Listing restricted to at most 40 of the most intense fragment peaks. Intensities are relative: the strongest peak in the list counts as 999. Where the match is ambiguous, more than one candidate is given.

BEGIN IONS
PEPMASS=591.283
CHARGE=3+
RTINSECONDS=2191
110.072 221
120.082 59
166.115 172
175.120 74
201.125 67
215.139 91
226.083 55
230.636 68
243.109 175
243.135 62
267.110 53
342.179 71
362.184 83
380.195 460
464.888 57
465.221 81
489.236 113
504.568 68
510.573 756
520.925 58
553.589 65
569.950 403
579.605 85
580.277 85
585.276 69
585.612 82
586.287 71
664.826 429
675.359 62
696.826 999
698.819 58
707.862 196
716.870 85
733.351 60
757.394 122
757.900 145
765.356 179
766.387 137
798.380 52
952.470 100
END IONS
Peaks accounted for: y1 +R at 175.120; y2(2+) +R at 166.115; y3(2+) +E at 230.636; y10(2+) at 696.826; y10(3+) at 464.888; y11(2+) +H at 765.356; y11(3+) at 510.573; y12(3+) +E at 553.589; b2 +LE at 243.135; b3 +H at 380.195; y6-NH3 at 798.380; y10-CH4SO(2+) at 664.826; b3-H2O at 362.184; a2 at 215.139; precursor-CH4SO(3+) at 569.950; precursor-H2O(3+) at 585.276; precursor-NH3(3+) at 585.612; int(EH) at 267.110; immonium H at 110.072; immonium F at 120.082; y10(3+) 13C at 465.221
Best match: LEHPM[+15.9949]FWPEEERR - 90%
Cleavages seen: 6 of 12 | From protein: N-lysine methyltransferase SETD6 (SETD6, Q8TBK2) | Position in protein: 153-165 | Protein's organism: Homo sapiens | Residues whose order the peaks leave open: P4-E10

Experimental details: This sample is of Homo sapiens origin. Digest: trypsin. Ions fragmented via HCD.